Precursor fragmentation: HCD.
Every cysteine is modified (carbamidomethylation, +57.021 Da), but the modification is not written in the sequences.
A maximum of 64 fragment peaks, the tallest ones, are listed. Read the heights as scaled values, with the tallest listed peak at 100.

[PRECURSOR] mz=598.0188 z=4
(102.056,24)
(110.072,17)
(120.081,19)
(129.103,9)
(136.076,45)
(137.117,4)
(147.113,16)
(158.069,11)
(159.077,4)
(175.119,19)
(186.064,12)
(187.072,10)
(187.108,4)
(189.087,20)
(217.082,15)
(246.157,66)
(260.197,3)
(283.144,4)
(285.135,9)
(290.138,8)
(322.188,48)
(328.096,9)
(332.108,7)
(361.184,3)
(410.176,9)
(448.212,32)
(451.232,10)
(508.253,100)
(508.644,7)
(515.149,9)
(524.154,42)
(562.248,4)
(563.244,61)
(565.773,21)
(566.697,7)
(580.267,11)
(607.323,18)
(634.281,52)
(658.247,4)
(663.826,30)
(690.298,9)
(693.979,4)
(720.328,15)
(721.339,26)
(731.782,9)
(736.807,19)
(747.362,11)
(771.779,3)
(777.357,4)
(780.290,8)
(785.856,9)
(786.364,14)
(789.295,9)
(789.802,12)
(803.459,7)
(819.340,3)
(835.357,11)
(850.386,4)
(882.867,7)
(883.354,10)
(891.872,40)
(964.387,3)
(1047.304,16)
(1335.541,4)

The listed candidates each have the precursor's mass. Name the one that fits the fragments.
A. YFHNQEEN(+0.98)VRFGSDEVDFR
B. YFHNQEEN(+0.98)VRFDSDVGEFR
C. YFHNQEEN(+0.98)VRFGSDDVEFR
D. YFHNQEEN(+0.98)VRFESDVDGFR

The answer is B. Count of matched b and y ions: 10 for A, 14 for B, 11 for C and 10 for D.

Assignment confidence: 99%
Peaks accounted for: 102.06 immonium E | 110.07 immonium H | 120.08 immonium F | 136.08 immonium Y | 159.08 GE-CO internal | 175.12 y_1 | 187.07 GE internal | 283.14 a_2 | 285.14 FH internal | 322.19 y_2 | 410.18 b_6^2 | 451.23 y_3 | 508.25 y_4 | 562.25 b_4 | 607.32 y_5 | 663.83 y_11^2 | 690.30 b_5 | 721.34 y_12^2 | 777.36 y_13-NH3^2 | 785.86 y_13^2 | 786.36 y_13^2+i | 819.34 b_6 | 850.39 y_14^2 | 882.87 b_14-H2O^2 | 883.35 b_14-NH3^2 | 891.87 b_14^2